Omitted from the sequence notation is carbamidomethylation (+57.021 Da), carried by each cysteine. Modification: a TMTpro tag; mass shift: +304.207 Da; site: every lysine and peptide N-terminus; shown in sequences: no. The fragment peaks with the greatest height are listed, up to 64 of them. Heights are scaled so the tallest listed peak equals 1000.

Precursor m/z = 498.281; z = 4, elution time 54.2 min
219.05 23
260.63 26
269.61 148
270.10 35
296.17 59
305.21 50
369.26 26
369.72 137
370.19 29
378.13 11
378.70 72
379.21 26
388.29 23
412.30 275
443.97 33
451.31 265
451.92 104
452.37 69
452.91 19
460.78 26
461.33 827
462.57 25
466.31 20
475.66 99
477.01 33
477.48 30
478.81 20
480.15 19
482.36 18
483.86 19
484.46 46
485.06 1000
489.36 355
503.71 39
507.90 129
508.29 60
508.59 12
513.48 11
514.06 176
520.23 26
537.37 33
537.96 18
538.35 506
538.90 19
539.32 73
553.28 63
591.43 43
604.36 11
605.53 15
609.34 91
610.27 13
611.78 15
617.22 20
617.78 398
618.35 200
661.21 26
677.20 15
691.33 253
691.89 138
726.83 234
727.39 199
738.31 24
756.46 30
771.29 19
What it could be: {"QLDHAHVEFASK": "almost certain, 99%"}
Modified residues: only the fixed ones
Chemical formula: C77[13C]14H142N20[15N]4O25
Calculated monoisotopic mass: 1989.0929 Da
Matched intensity: 62%
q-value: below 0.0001
Protein's organism: Streptomyces formicae
Neutral mass: 1989.095 Da
Residues the ladder does not order: Q1-E8
Peak annotations: 269.61 y2^2 | 412.30 b8^3 | 451.31 y1 | 461.33 b9^3 | 485.06 b10^3 | 514.06 b11^3 or y11-H2O^3 | 538.35 y2 | 591.43 y3-H2O | 609.34 y3 | 610.27 y3 13C | 617.78 b8^2 | 691.33 b9^2 | 726.83 b10^2 | 756.46 y4

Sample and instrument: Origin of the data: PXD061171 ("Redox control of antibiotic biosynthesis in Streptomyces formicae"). The biological source of the sample is Streptomyces formicae. Sample conditions: material: whole-cell biomass; medium: SFM agar; time: 5 days growth. Digestion enzyme: trypsin. MS2 spectra: CID, acquired on Orbitrap Eclipse. MS2 resolution: low (0.5 m/z tolerance).